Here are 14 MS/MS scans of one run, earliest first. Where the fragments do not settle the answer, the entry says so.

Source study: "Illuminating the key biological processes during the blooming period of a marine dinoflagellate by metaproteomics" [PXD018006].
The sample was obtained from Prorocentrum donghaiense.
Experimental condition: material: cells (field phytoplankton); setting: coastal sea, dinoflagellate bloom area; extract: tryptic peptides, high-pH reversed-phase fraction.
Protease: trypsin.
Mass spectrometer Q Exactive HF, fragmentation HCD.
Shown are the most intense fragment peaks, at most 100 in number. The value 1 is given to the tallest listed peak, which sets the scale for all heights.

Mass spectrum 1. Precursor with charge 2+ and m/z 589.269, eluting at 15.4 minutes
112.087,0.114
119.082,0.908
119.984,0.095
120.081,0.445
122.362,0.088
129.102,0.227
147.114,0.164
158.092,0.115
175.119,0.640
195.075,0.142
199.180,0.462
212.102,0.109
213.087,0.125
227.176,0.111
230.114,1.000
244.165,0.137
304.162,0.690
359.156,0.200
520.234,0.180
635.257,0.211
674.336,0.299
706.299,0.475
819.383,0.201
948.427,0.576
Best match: TQELADTDER
Certainty: 0.99
Formula: C46H76N14O22 | Matched intensity: 60% | Bond coverage: 7 of 9
Interpreted peaks: {"175.119": "y1 +R", "304.162": "y2 +E", "520.234": "y4 +TD", "635.257": "y5 +D", "706.299": "y6 +A", "819.383": "y7 +L", "948.427": "y8 +E", "230.114": "b2 +TQ", "359.156": "b3 +E", "158.092": "y1-NH3", "212.102": "b2-H2O", "213.087": "b2-NH3", "112.087": "immonium R-NH3"}

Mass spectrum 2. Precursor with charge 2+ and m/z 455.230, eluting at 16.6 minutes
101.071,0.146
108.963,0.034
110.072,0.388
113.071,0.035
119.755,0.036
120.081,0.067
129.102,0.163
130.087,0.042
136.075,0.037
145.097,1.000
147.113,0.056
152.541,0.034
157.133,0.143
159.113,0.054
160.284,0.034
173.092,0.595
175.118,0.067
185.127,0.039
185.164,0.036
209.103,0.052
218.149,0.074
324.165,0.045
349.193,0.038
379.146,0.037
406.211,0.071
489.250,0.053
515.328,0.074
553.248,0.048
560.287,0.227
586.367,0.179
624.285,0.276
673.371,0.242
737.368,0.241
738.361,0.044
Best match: TAIAM[Oxidation]GMAK
Certainty: 0.99
Formula: C37H68N10O12S2 | Matched intensity: 70% | Bond coverage: 7 of 8
Interpreted peaks: {"147.113": "y1 +K", "218.149": "y2 +A", "349.193": "y3 +M", "406.211": "y4 +G", "553.248": "y5 +M[Oxidation]", "624.285": "y6 +A", "737.368": "y7 +I", "173.092": "b2 +TA", "129.102": "y1-H2O", "130.087": "y1-NH3", "489.250": "y5-CH4SO", "560.287": "y6-CH4SO", "673.371": "y7-CH4SO", "145.097": "a2", "157.133": "internal-AI-CO", "185.127": "internal-AI"}

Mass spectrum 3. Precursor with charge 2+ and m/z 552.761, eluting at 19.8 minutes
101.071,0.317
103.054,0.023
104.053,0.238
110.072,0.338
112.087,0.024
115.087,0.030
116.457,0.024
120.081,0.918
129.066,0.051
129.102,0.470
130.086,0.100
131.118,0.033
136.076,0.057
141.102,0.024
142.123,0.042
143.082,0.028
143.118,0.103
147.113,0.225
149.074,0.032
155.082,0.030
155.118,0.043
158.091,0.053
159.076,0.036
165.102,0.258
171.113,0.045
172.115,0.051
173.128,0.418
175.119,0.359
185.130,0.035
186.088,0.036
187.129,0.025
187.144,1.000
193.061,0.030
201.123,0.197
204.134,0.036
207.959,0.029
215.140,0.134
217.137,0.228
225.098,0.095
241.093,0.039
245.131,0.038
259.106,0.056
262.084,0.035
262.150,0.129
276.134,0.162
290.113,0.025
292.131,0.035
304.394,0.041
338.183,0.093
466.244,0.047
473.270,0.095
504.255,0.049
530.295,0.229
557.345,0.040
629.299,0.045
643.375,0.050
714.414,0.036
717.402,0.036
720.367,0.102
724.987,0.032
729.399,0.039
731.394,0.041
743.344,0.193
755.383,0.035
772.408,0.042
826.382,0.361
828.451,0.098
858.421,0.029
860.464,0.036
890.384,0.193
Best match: TIM[Oxidation]NYQYR
Certainty: 0.99
Formula: C48H73N13O15S | Matched intensity: 36% | Bond coverage: 6 of 7
Interpreted peaks: {"175.119": "y1 +R", "338.183": "y2 +Y", "466.244": "y3 +Q", "629.299": "y4 +Y", "743.344": "y5 +N", "890.384": "y6 +M[Oxidation]", "215.140": "b2 +TI", "158.091": "y1-NH3", "826.382": "y6-CH4SO", "187.144": "a2", "101.071": "immonium Q", "104.053": "immonium M", "112.087": "immonium R-NH3", "136.076": "immonium Y"}

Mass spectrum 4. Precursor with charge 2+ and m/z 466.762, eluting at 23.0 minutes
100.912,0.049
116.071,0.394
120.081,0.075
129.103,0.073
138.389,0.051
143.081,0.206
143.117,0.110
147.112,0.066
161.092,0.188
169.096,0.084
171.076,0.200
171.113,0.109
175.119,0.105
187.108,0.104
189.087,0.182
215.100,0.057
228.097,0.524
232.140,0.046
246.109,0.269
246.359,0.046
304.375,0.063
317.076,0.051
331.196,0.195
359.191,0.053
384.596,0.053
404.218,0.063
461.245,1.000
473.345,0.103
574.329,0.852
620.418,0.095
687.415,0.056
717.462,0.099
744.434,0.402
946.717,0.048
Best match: STGLLGATGR
Certainty: 0.75
Other candidates: STGLIGATGR - 0.20
Leucine and isoleucine cannot be told apart here.
Interpreted peaks (best match): {"175.119": "y1 +R", "232.140": "y2 +G", "461.245": "y5 +GAT", "574.329": "y6 +L", "687.415": "y7 +L", "744.434": "y8 +G", "189.087": "b2 +ST", "246.109": "b3 +G", "359.191": "b4 +L", "171.076": "b2-H2O", "228.097": "b3-H2O", "161.092": "a2", "331.196": "a4", "143.117": "internal-GL-CO", "171.113": "internal-GL"}

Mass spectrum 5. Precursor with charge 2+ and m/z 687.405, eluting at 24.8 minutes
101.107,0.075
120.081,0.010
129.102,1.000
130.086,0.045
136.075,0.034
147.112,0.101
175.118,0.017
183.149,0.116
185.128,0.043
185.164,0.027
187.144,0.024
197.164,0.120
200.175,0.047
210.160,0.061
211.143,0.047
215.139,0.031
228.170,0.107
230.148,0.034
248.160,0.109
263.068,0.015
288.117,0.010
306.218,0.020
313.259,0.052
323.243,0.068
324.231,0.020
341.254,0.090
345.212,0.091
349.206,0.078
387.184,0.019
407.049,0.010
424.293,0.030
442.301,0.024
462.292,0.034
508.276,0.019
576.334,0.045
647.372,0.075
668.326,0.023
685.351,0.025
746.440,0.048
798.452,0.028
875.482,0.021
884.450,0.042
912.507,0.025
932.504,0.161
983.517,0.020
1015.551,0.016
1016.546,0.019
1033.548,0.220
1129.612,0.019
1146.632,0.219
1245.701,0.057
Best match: KVITGEVANLTTK
Certainty: 0.99
Formula: C60H108N16O20 | Matched intensity: 82% | Bond coverage: 12 of 12
Interpreted peaks: {"147.112": "y1 +K", "248.160": "y2 +T", "349.206": "y3 +T", "462.292": "y4 +L", "576.334": "y5 +N", "647.372": "y6 +A", "746.440": "y7 +V", "875.482": "y8 +E", "932.504": "y9 +G", "1033.548": "y10 +T", "1146.632": "y11 +I", "1245.701": "y12 +V", "228.170": "b2 +KV", "341.254": "b3 +I", "442.301": "b4 +T", "912.507": "b9", "129.102": "y1-H2O", "130.086": "y1-NH3", "230.148": "y2-H2O", "508.276": "y10-H2O++", "1129.612": "y11-NH3", "210.160": "b2-H2O", "211.143": "b2-NH3", "323.243": "b3-H2O", "324.231": "b3-NH3", "424.293": "b4-H2O", "101.107": "a1", "200.175": "a2", "313.259": "a3", "187.144": "internal-IT-CO", "215.139": "internal-IT", "288.117": "internal-TGE", "387.184": "internal-TGEV"}

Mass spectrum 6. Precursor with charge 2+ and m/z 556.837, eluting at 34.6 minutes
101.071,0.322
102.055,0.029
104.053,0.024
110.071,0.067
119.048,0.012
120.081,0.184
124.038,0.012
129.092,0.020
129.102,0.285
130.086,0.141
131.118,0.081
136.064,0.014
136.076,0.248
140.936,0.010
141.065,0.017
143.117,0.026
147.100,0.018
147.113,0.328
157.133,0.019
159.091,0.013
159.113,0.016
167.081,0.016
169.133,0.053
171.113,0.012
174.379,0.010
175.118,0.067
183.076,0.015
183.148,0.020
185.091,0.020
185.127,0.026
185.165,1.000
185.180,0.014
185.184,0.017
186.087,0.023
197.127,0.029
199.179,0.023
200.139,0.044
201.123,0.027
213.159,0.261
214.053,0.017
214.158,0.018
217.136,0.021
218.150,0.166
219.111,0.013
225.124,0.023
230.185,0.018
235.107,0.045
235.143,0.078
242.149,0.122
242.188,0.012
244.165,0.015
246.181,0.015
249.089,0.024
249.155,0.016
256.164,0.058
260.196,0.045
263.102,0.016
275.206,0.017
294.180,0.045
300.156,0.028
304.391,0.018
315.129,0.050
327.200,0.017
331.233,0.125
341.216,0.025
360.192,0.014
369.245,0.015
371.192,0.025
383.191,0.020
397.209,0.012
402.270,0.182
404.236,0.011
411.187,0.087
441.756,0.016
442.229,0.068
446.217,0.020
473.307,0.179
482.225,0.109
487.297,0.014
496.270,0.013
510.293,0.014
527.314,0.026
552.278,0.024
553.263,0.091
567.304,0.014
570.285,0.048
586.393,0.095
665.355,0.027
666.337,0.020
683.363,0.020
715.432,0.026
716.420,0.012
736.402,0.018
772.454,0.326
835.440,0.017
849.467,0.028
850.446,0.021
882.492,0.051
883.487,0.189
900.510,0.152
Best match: VLQGELAALAK
Certainty: 0.99
Formula: C50H89N13O15 | Matched intensity: 65% | Bond coverage: 9 of 10
Interpreted peaks: {"147.113": "y1 +K", "218.150": "y2 +A", "331.233": "y3 +L", "402.270": "y4 +A", "473.307": "y5 +A", "586.393": "y6 +L", "715.432": "y7 +E", "772.454": "y8 +G", "900.510": "y9 +Q", "213.159": "b2 +VL", "341.216": "b3 +Q", "129.102": "y1-H2O", "130.086": "y1-NH3", "200.139": "y2-H2O", "201.123": "y2-NH3", "883.487": "y9-NH3", "441.756": "y9-H2O++", "185.165": "a2", "157.133": "internal-LA-CO", "185.127": "internal-LA", "186.087": "internal-QG", "242.149": "internal-LQ", "256.164": "internal-LAA", "300.156": "internal-GEL", "315.129": "internal-QGE", "327.200": "internal-AALA", "371.192": "internal-GELA", "101.071": "immonium Q", "102.055": "immonium E"}

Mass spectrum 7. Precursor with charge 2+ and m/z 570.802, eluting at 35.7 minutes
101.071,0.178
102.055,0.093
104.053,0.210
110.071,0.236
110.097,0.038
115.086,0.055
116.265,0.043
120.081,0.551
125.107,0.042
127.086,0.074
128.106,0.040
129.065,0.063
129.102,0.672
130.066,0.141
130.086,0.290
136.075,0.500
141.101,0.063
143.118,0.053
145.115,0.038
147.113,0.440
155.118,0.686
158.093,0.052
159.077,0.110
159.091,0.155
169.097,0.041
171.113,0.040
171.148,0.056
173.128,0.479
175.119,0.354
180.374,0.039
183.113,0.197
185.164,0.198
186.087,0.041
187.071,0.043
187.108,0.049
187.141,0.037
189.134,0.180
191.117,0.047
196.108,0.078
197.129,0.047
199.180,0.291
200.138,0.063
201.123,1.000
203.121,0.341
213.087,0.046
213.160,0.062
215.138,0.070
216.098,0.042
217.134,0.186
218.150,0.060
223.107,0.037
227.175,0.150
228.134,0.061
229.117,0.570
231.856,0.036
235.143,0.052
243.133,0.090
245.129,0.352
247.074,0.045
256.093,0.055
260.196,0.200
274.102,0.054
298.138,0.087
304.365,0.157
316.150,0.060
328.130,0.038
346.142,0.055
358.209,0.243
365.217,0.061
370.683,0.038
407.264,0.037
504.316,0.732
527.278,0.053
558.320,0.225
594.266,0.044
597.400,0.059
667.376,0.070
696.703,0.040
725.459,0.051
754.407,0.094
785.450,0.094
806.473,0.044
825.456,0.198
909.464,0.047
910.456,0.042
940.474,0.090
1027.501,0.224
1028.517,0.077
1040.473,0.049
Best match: LSDASYPFLK
Certainty: 0.99
Formula: C54H81N11O16 | Matched intensity: 46% | Bond coverage: 9 of 9
Interpreted peaks: {"147.113": "y1 +K", "260.196": "y2 +L", "407.264": "y3 +F", "504.316": "y4 +P", "667.376": "y5 +Y", "754.407": "y6 +S", "825.456": "y7 +A", "940.474": "y8 +D", "1027.501": "y9 +S", "201.123": "b2 +LS", "316.150": "b3 +D", "129.102": "y1-H2O", "130.086": "y1-NH3", "183.113": "b2-H2O", "298.138": "b3-H2O", "173.128": "a2", "256.093": "internal-SDA-H2O", "274.102": "internal-SDA", "358.209": "internal-PFL", "120.081": "immonium F", "136.075": "immonium Y"}

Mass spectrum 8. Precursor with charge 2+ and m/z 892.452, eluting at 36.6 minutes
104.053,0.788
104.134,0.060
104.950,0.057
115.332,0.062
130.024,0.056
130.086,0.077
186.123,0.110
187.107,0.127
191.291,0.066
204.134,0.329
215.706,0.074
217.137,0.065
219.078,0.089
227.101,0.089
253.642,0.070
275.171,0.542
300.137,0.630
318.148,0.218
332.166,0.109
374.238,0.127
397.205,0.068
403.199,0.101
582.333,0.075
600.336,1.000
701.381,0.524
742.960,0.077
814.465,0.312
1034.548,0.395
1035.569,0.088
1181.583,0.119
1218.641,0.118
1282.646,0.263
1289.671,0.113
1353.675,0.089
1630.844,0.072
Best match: VSMLATM[Oxidation]GYITPEVAGK
Certainty: 0.99
Formula: C78H130N18O25S2 | Matched intensity: 85% | Bond coverage: 11 of 16
Interpreted peaks: {"204.134": "y2 +GK", "275.171": "y3 +A", "374.238": "y4 +V", "600.336": "y6 +PE", "701.381": "y7 +T", "814.465": "y8 +I", "1034.548": "y10 +GY", "1181.583": "y11 +M[Oxidation]", "1353.675": "y13 +AT", "187.107": "b2 +VS", "318.148": "b3 +M", "130.086": "y1-NH3", "186.123": "y2-H2O", "1218.641": "y12-CH4SO", "1289.671": "y13-CH4SO", "300.137": "b3-H2O", "219.078": "internal-SM", "227.101": "internal-PE", "332.166": "internal-SML", "397.205": "internal-PEVA", "403.199": "internal-SMLA", "104.053": "immonium M"}

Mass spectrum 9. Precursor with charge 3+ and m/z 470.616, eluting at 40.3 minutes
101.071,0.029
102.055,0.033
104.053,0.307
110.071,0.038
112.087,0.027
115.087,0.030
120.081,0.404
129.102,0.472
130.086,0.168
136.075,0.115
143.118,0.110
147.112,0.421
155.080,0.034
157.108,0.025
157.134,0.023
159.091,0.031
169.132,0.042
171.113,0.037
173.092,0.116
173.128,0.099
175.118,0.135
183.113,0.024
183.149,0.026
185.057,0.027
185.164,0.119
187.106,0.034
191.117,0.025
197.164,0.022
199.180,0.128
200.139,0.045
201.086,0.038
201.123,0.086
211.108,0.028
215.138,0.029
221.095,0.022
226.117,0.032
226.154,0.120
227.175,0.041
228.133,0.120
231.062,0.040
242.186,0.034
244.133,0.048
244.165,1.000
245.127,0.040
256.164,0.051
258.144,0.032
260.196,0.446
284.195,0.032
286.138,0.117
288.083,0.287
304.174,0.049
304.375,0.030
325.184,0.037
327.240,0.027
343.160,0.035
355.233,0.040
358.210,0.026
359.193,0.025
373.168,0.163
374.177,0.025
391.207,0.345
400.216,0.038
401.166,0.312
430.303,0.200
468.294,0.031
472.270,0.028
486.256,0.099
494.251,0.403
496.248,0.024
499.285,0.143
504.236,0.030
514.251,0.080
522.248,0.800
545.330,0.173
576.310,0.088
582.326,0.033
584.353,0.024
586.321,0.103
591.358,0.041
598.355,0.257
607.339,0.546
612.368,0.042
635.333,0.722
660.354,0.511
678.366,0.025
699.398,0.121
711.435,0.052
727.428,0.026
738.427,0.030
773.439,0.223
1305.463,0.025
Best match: DKVVGVLLNLDPK
Certainty: 0.99
Formula: C64H112N16O19 | Matched intensity: 28% | Bond coverage: 9 of 12
Interpreted peaks: {"147.112": "y1 +K", "244.165": "y2 +P", "359.193": "y3 +D", "472.270": "y4 +L", "586.321": "y5 +N", "699.398": "y6 +L", "244.133": "b2 +DK", "499.285": "b5 +VVG", "598.355": "b6 +V", "711.435": "b7 +L", "129.102": "y1-H2O", "130.086": "y1-NH3", "226.154": "y2-H2O", "228.133": "y4-NH3++", "226.117": "b2-H2O", "325.184": "b3-H2O", "256.164": "internal-VVG", "327.240": "internal-KVV", "343.160": "internal-NLD", "355.233": "internal-VVGV"}

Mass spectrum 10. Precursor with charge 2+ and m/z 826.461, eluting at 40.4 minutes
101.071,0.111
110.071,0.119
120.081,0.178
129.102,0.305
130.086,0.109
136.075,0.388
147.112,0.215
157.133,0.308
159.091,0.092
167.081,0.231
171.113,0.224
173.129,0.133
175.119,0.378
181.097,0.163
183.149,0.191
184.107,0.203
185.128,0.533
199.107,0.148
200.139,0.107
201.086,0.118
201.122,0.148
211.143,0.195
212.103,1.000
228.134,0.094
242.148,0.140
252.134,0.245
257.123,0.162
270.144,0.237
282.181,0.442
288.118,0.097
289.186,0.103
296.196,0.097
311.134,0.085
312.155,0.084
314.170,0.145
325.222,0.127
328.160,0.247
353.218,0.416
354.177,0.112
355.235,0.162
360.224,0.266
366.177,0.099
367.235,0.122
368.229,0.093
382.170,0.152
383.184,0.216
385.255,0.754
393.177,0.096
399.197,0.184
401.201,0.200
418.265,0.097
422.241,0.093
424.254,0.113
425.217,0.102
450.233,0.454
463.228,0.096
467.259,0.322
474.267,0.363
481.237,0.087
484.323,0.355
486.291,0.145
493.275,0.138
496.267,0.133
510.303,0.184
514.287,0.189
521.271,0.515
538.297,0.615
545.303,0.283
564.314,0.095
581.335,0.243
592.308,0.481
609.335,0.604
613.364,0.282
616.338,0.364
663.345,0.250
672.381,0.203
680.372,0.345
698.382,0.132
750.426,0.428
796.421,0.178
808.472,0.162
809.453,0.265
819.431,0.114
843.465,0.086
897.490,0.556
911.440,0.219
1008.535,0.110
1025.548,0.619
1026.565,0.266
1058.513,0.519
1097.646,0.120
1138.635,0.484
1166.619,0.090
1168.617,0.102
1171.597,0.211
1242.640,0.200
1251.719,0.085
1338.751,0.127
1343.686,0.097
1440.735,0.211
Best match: IAESLLQFHEVPLR
Certainty: 0.99
Formula: C76H122N20O21 | Matched intensity: 29% | Bond coverage: 11 of 13
Interpreted peaks: {"175.119": "y1 +R", "385.255": "y3 +PL", "484.323": "y4 +V", "613.364": "y5 +E", "750.426": "y6 +H", "897.490": "y7 +F", "1025.548": "y8 +Q", "1138.635": "y9 +L", "1251.719": "y10 +L", "1338.751": "y11 +S", "185.128": "b2 +IA", "314.170": "b3 +E", "401.201": "b4 +S", "514.287": "b5 +L", "368.229": "y3-NH3", "1008.535": "y8-NH3", "157.133": "a2", "486.291": "a5", "288.118": "internal-AES", "355.235": "internal-LLQ", "366.177": "internal-HEV", "463.228": "internal-HEVP", "101.071": "immonium Q", "110.071": "immonium H", "120.081": "immonium F"}

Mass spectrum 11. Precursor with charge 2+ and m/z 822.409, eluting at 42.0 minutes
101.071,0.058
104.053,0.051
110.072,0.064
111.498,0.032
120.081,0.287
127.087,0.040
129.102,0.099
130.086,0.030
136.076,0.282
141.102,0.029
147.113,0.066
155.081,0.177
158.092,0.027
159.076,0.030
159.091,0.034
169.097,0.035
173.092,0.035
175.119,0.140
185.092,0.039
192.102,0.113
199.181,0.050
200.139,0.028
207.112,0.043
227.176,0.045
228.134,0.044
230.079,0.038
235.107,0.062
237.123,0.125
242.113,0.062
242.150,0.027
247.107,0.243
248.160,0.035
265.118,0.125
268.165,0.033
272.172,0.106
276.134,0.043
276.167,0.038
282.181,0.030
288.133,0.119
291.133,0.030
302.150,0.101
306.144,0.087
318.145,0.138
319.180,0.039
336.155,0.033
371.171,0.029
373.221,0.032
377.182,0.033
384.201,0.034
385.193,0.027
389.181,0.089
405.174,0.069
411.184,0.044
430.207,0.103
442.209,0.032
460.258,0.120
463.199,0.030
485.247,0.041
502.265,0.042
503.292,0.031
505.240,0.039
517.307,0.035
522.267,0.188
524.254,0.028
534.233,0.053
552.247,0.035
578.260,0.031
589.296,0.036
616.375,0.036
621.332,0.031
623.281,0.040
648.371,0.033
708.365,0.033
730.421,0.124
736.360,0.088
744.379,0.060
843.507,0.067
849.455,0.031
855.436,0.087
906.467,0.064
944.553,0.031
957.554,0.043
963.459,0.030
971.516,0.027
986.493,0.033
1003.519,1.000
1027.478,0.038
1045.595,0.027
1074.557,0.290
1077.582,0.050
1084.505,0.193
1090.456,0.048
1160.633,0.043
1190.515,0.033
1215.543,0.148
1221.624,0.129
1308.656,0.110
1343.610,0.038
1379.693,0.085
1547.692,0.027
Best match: YTASFAPGLFESPTR
Certainty: 0.99
Formula: C76H110N18O23 | Matched intensity: 56% | Bond coverage: 12 of 14
Interpreted peaks: {"175.119": "y1 +R", "276.167": "y2 +T", "373.221": "y3 +P", "589.296": "y5 +ES", "736.360": "y6 +F", "849.455": "y7 +L", "906.467": "y8 +G", "1003.519": "y9 +P", "502.265": "y9++", "1074.557": "y10 +A", "1221.624": "y11 +F", "1308.656": "y12 +S", "1379.693": "y13 +A", "265.118": "b2 +YT", "336.155": "b3 +A", "158.092": "y1-NH3", "986.493": "y9-NH3", "247.107": "b2-H2O", "318.145": "b3-H2O", "405.174": "b4-H2O", "552.247": "b5-H2O", "623.281": "b6-H2O", "237.123": "a2", "127.087": "internal-PG-CO", "141.102": "internal-AP-CO", "155.081": "internal-PG", "159.076": "internal-AS", "169.097": "internal-AP", "173.092": "internal-TA", "185.092": "internal-SP", "207.112": "internal-SF-CO", "235.107": "internal-SF", "268.165": "internal-PGL", "288.133": "internal-ASF-H2O", "306.144": "internal-ASF", "377.182": "internal-ASFA", "120.081": "immonium F", "136.076": "immonium Y"}

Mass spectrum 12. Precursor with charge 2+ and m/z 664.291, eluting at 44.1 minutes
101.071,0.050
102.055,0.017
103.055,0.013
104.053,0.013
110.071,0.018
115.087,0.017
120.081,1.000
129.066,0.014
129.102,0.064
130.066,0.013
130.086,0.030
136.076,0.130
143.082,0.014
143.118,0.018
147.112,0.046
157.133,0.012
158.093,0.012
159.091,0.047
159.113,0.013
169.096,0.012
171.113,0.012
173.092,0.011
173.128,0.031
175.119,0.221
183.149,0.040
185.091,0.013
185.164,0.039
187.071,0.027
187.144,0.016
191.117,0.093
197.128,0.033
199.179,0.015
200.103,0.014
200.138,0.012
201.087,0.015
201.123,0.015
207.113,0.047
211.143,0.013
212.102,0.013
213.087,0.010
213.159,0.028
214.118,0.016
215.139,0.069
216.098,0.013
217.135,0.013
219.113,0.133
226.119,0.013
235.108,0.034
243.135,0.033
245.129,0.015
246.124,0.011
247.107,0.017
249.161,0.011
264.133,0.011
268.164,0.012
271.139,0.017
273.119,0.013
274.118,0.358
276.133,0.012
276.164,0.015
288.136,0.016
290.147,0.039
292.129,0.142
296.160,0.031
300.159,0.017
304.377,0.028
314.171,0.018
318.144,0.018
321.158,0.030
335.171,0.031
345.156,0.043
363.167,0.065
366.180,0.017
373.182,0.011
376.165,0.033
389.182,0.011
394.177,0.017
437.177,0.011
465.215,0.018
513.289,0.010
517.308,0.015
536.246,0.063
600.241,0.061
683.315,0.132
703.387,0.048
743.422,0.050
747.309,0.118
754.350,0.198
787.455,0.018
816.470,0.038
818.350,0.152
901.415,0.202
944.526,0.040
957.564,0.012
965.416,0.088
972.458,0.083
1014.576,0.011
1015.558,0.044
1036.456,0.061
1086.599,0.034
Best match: GSFAFAFYM[Oxidation]DR
Certainty: 0.99
Formula: C62H82N14O17S | Matched intensity: 69% | Bond coverage: 8 of 10
Interpreted peaks: {"175.119": "y1 +R", "290.147": "y2 +D", "437.177": "y3 +M[Oxidation]", "600.241": "y4 +Y", "747.309": "y5 +F", "818.350": "y6 +A", "965.416": "y7 +F", "1036.456": "y8 +A", "292.129": "b3 +GSF", "363.167": "b4 +A", "158.093": "y1-NH3", "273.119": "y2-NH3", "373.182": "y3-CH4SO", "536.246": "y4-CH4SO", "683.315": "y5-CH4SO", "754.350": "y6-CH4SO", "901.415": "y7-CH4SO", "972.458": "y8-CH4SO", "274.118": "b3-H2O", "345.156": "b4-H2O", "264.133": "a3", "335.171": "a4", "191.117": "internal-FA-CO", "207.113": "internal-SF-CO", "219.113": "internal-FA", "235.108": "internal-SF", "366.180": "internal-FAF", "104.053": "immonium M", "120.081": "immonium F", "136.076": "immonium Y"}

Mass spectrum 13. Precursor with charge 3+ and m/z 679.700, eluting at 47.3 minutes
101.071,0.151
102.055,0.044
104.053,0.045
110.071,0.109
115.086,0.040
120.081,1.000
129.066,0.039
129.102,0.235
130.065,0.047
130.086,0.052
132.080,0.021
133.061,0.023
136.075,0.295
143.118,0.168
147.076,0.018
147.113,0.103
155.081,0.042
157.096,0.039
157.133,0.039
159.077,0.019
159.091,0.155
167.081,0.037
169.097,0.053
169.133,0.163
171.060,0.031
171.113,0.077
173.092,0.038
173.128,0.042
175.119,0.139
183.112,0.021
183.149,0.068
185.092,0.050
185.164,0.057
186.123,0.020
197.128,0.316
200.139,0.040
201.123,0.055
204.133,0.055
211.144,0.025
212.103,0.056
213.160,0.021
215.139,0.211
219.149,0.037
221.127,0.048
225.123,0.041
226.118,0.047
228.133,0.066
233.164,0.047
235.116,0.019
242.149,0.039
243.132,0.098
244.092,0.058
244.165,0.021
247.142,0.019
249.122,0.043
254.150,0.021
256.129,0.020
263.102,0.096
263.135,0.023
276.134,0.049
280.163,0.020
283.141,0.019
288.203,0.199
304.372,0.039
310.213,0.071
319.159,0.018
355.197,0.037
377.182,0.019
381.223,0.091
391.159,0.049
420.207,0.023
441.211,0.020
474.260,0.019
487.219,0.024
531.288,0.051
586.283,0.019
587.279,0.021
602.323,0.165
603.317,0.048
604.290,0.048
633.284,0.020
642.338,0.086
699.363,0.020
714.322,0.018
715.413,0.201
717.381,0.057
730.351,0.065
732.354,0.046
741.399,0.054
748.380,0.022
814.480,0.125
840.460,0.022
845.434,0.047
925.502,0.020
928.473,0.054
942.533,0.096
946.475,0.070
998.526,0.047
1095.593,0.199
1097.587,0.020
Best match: ELFDQPVLPSAVVFNPHK
Certainty: 0.99
Formula: C96H145N23O26 | Matched intensity: 39% | Bond coverage: 10 of 17
Interpreted peaks: {"147.113": "y1 +K", "381.223": "y3 +PH", "642.338": "y5 +FN", "741.399": "y6 +V", "840.460": "y7 +V", "998.526": "y9 +SA", "1095.593": "y10 +P", "243.132": "b2 +EL", "633.284": "b5 +FDQ", "730.351": "b6 +P", "129.102": "y1-H2O", "130.086": "y1-NH3", "225.123": "b2-H2O", "487.219": "b4-H2O", "102.055": "a1", "215.139": "a2", "256.129": "internal-PSA", "310.213": "internal-PVL", "355.197": "internal-PSAV", "391.159": "internal-FDQ", "101.071": "immonium Q", "110.071": "immonium H", "120.081": "immonium F"}

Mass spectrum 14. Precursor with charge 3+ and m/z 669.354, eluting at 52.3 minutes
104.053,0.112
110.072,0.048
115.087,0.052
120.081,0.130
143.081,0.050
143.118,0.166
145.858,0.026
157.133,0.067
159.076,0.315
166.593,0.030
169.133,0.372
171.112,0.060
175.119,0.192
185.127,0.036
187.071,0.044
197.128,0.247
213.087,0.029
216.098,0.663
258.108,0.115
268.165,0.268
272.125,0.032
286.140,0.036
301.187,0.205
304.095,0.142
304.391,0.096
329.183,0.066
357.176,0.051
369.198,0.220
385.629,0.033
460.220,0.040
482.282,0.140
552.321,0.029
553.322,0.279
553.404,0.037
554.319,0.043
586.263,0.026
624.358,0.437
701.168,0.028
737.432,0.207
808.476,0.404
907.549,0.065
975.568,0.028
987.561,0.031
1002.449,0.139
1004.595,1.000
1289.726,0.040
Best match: TGGLGEAMDGLPVALAALGHR
Certainty: 0.99
Formula: C86H144N26O27S | Matched intensity: 91% | Bond coverage: 13 of 20
Interpreted peaks: {"175.119": "y1 +R", "369.198": "y3 +GH", "482.282": "y4 +L", "553.322": "y5 +A", "624.358": "y6 +A", "737.432": "y7 +L", "808.476": "y8 +A", "907.549": "y9 +V", "1004.595": "y10 +P", "1289.726": "y13 +DGL", "159.076": "b2 +TG", "216.098": "b3 +G", "329.183": "b4 +L", "1002.449": "b11", "987.561": "y10-NH3", "301.187": "a4", "115.087": "internal-AA-CO", "143.081": "internal-AA", "143.118": "internal-GL-CO", "157.133": "internal-AL-CO", "169.133": "internal-PV-CO", "171.112": "internal-GL", "185.127": "internal-AL", "187.071": "internal-GE", "197.128": "internal-PV", "258.108": "internal-GEA", "268.165": "internal-GLP", "286.140": "internal-DGL", "304.095": "internal-MDG", "357.176": "internal-GLGE", "104.053": "immonium M", "110.072": "immonium H"}